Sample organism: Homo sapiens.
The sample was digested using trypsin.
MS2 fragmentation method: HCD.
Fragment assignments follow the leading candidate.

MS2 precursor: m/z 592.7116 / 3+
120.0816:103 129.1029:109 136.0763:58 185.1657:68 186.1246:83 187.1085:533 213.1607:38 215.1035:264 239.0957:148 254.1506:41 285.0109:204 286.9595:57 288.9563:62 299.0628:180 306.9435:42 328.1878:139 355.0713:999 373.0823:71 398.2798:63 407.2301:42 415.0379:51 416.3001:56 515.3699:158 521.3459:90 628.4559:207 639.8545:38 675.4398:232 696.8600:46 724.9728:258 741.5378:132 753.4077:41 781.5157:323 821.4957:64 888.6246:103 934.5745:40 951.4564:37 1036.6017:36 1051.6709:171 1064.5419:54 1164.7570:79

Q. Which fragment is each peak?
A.
y3 416.30
y4 515.37
y5 628.46
y6 741.54
y8 1051.67
y9 1164.76
y11²⁺ 675.44
y12²⁺ 724.97
y13²⁺ 781.52
y13³⁺ 521.35
b2 215.10
b3 328.19
y1-H2O 129.10
a2 187.11
VI-CO internal 185.17
GK internal 186.12
VI internal 213.16
IVGK internal 398.28
immonium F 120.08
immonium Y 136.08

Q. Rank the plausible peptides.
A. DVIVGKIYFLLVRIK
Posterior probability: 0.99